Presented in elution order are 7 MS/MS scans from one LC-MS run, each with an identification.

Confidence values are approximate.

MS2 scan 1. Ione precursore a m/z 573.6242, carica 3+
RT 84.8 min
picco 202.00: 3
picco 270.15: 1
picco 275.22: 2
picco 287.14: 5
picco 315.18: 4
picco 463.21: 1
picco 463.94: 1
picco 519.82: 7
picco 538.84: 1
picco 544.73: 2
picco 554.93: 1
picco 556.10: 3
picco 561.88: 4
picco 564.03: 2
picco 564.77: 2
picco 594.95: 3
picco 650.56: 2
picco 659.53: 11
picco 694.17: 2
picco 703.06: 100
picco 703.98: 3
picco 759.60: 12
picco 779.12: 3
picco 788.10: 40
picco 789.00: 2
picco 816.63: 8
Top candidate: SGGLSENLTDQQVDKK
Posterior probability: 90%
Molecular formula: C70H119N21O29 | Monoisotopic mass: 1717.8483 Da | Stretches of unproven order: N7-K16
Interpreted peaks: 703.06 is y12²⁺, 788.10 is y14²⁺, 759.60 is y13²⁺, 659.53 is y11²⁺, 816.63 is y15²⁺, 287.14 is a4, 315.18 is b4, 594.95 is y10²⁺, 202.00 is b3

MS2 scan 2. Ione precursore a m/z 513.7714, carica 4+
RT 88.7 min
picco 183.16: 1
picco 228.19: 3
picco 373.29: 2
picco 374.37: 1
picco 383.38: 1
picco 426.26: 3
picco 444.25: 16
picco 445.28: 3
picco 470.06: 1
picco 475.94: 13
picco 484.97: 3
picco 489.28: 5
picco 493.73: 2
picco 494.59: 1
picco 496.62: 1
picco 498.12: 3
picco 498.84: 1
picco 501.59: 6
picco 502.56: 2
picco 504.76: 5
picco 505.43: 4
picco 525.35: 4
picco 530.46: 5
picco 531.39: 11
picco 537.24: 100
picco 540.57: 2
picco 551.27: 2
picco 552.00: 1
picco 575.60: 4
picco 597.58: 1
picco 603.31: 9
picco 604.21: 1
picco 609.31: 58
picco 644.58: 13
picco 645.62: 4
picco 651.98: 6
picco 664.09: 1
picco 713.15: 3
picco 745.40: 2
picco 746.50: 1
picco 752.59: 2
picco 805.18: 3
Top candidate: VKTDPSHWDKISQGGLQR
Posterior probability: 99%
Molecular formula: C89H142N28O28 | Monoisotopic mass: 2051.0548 Da | Stretches of unproven order: W8-I11, S12-Q13, G14-R18
Interpreted peaks: 537.24 is y14³⁺, 609.31 is y16³⁺, 444.25 is b4, 475.94 is y12³⁺, 644.58 is y11²⁺, 531.39 is y14-H2O³⁺ or y14-NH3³⁺, 651.98 is y17³⁺, 530.46 is y5, 504.76 is y13³⁺, 575.60 is y15³⁺, 228.19 is b2, 805.18 is y14²⁺, 484.97 is y9-H2O²⁺, 713.15 is y12²⁺, 445.28 is b4 M+1, 426.26 is b4-H2O, 373.29 is y7²⁺

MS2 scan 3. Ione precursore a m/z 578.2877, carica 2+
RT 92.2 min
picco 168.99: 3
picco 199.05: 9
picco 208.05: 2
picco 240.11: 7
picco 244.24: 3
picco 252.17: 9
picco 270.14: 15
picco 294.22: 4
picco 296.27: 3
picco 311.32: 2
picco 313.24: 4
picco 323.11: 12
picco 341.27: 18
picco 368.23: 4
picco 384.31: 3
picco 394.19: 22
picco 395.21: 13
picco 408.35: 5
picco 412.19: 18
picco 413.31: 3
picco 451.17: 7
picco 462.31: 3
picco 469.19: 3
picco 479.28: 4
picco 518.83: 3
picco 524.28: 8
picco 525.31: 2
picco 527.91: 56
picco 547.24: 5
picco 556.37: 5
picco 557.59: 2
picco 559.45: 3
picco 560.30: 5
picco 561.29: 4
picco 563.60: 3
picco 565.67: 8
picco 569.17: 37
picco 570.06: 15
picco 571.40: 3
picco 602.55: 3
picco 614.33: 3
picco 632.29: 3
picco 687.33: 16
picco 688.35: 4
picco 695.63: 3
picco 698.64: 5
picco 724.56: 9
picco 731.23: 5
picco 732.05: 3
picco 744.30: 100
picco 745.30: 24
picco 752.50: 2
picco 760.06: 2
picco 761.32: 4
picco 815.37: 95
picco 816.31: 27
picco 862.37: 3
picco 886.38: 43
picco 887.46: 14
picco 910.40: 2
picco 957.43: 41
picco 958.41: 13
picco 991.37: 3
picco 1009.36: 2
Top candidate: TPAAAGYETFK
Posterior probability: 99%
Molecular formula: C53H78N12O17 | Monoisotopic mass: 1154.5608 Da | Stretches of unproven order: none
Interpreted peaks: 744.30 is y6, 815.37 is y7, 527.91 is y10²⁺, 886.38 is y8, 957.43 is y9, 569.17 is prec-H2O²⁺, 816.31 is y7 M+1, 745.30 is y6 M+1, 394.19 is b5-H2O, 341.27 is b4, 412.19 is b5, 687.33 is y5, 270.14 is b3, 887.46 is y8 M+1, 958.41 is y9 M+1, 395.21 is y3, 323.11 is b4-H2O, 252.17 is b3-H2O, 199.05 is b2, 524.28 is y4, 451.17 is b6-H2O, 761.32 is b8, 688.35 is y5 M+1, 294.22 is y2, 479.28 is y9²⁺, 313.24 is a4, 991.37 is b10-H2O, 614.33 is b7-H2O, 862.37 is b9, 469.19 is b6, 413.31 is b5 M+1, 632.29 is b7, 1009.36 is b10, 525.31 is y4 M+1

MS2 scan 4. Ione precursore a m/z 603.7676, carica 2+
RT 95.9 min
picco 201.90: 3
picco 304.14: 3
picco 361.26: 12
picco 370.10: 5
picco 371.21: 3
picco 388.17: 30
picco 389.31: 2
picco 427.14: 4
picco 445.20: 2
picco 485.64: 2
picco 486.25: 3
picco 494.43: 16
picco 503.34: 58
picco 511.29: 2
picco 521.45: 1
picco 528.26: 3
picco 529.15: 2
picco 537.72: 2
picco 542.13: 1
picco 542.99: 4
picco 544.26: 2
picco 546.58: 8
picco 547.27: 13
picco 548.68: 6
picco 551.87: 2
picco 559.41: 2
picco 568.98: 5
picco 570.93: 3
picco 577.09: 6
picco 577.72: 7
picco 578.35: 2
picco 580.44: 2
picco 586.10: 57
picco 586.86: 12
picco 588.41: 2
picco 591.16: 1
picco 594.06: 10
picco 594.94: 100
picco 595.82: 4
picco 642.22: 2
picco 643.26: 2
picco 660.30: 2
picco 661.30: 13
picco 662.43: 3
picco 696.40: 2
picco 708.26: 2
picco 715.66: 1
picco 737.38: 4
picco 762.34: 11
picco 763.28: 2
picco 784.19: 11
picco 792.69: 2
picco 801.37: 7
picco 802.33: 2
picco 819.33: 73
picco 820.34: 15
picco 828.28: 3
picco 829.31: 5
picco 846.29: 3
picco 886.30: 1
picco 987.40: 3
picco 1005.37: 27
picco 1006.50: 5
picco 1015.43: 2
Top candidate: NSWGTNWGER
Posterior probability: 99%
Molecular formula: C52H71N17O17 | Monoisotopic mass: 1205.5214 Da | Stretches of unproven order: E9-R10
Interpreted peaks: 594.94 is prec-H2O²⁺, 819.33 is y7, 503.34 is y8²⁺, 388.17 is b3, 1005.37 is y8, 494.43 is y8-H2O²⁺, 820.34 is y7 M+1, 547.27 is y4, 661.30 is y5, 361.26 is y3, 762.34 is y6, 546.58 is y9²⁺, 801.37 is y7-H2O, 1006.50 is y8 M+1, 829.31 is b7-NH3, 370.10 is b3-H2O, 427.14 is b4-H2O, 662.43 is y5 M+1, 528.26 is b5-H2O, 846.29 is b7, 987.40 is y8-H2O, 828.28 is b7-H2O, 304.14 is y2, 660.30 is b6, 389.31 is b3 M+1, 763.28 is y6 M+1, 642.22 is b6-H2O, 445.20 is b4

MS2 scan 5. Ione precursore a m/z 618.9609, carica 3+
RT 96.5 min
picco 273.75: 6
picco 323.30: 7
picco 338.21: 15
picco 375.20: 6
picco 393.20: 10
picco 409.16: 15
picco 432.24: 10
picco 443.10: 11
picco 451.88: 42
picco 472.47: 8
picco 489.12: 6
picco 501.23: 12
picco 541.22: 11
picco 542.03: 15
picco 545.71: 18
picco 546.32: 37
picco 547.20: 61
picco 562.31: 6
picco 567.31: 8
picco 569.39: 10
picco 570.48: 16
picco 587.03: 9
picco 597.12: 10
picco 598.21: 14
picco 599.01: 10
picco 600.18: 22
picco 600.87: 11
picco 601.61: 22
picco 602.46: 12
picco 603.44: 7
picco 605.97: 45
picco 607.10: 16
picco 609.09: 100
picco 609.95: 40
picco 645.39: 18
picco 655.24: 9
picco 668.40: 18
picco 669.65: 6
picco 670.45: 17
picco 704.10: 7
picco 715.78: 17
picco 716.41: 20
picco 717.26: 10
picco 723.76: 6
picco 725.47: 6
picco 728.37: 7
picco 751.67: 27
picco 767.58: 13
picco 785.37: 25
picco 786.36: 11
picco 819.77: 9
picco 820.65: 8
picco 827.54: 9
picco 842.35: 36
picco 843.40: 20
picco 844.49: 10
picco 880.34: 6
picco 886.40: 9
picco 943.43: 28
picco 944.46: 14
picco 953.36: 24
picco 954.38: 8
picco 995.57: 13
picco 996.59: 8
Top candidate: SEHAHYLDWAVHSFR
Posterior probability: 99%
Molecular formula: C85H115N25O23 | Monoisotopic mass: 1853.8598 Da | Stretches of unproven order: S1-E2, L7-D8, F14-R15
Interpreted peaks: 547.20 is y13³⁺, 605.97 is b10²⁺, 451.88 is y7²⁺, 546.32 is y4, 751.67 is y12²⁺, 953.36 is b8, 716.41 is y6, 645.39 is y5, 715.78 is y11²⁺, 570.48 is b9²⁺, 409.16 is y3, 767.58 is b13²⁺, 717.26 is y6 M+1, 655.24 is b11²⁺, 954.38 is b8 M+1, 323.30 is y5²⁺, 723.76 is b12²⁺, 725.47 is b6, 562.31 is b5, 273.75 is y4²⁺

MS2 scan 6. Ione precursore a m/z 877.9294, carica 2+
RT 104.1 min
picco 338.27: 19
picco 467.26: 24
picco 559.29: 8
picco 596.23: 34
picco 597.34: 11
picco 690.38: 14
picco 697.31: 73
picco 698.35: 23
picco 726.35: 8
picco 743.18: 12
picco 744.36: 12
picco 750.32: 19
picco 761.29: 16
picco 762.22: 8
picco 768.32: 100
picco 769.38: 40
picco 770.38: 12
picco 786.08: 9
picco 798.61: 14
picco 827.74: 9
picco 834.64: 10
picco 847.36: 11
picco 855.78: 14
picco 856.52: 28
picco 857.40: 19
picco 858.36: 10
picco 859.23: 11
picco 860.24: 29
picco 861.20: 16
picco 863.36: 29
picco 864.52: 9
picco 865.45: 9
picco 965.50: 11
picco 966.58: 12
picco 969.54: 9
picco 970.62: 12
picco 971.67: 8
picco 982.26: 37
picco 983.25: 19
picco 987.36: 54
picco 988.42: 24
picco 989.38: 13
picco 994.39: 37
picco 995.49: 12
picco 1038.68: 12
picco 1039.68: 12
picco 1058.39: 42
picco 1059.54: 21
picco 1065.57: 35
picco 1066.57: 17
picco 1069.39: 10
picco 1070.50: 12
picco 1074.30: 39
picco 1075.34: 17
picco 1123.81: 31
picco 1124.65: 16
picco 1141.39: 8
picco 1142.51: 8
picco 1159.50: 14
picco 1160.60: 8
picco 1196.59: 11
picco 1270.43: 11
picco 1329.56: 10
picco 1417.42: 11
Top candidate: ALMDQMAIIATEEYR
Posterior probability: 99%
Molecular formula: C75H123N19O25S2 | Monoisotopic mass: 1753.8379 Da | Stretches of unproven order: A1-L2, M3-Q5, Y14-R15
Interpreted peaks: 768.32 is y6, 697.31 is y5, 987.36 is b9, 1058.39 is b10, 769.38 is y6 M+1, 994.39 is y8, 1065.57 is y9, 596.23 is y4, 863.36 is y7-H2O, 856.52 is b8-H2O, 467.26 is y3, 988.42 is b9 M+1, 698.35 is y5 M+1, 1059.54 is b10 M+1, 338.27 is y2, 750.32 is y6-H2O, 1066.57 is y9 M+1, 761.29 is b7, 1159.50 is b11, 690.38 is b6, 743.18 is b7-H2O, 995.49 is y8 M+1, 1196.59 is y10, 597.34 is y4 M+1, 864.52 is y7-H2O M+1, 786.08 is y13²⁺, 969.54 is b9-H2O, 1160.60 is b11 M+1, 559.29 is b5, 762.22 is b7 M+1

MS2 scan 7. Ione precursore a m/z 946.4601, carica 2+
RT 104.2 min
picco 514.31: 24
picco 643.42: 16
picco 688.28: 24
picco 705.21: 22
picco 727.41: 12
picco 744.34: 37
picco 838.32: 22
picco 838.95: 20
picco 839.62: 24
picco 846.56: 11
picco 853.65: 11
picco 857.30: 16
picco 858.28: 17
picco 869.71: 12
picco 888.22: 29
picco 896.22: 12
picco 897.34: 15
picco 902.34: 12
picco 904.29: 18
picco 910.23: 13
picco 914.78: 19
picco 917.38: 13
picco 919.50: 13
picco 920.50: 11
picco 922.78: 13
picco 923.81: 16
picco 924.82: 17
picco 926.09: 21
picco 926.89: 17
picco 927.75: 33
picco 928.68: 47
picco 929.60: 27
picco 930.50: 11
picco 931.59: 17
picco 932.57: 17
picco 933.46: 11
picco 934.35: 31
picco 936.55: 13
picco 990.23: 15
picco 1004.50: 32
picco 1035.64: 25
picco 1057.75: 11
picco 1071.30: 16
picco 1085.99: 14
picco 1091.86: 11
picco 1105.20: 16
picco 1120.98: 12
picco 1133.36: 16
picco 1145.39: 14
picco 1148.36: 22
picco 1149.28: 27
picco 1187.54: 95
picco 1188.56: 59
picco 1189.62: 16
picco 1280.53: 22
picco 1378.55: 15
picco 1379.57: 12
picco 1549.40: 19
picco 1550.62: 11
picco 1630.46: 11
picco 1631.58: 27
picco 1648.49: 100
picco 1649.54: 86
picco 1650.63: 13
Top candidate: YAVYDFEFITEGNVPK
Posterior probability: 99%
Molecular formula: C90H126N18O27 | Monoisotopic mass: 1890.9040 Da | Stretches of unproven order: Y1-D5, G12-N13, P15-K16
Interpreted peaks: 1648.49 is b14, 1649.54 is b14 M+1, 744.34 is y7, 1004.50 is y9, 888.22 is b7, 1631.58 is b14-NH3, 514.31 is y5, 1148.36 is b9, 1280.53 is y11, 1549.40 is b13, 857.30 is y8, 1133.36 is y10, 643.42 is y6, 1378.55 is b11, 1379.57 is b11 M+1

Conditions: In terms of species, the sample is from Lathyrus oleraceus. Roots ground frozen, phenol extraction with methanol/ammonium acetate precipitation, TCEP/iodoacetamide, trypsin digestion, C18 stage-tip cleanup; label-free nanoLC (PepMap C18) DDA on LTQ-Orbitrap XL. Recorded for this sample: strain: k-3358 (low responsive); material: root; treatment: Rhizobium leguminosarum bv. viciae RCAM 1026 + arbuscular mycorrhizal fungi; time: 4 weeks growth; medium: non-sterile soil. Enzyme: trypsin. MS/MS fragmentation: CID. Fragment tolerance: 0.5 m/z.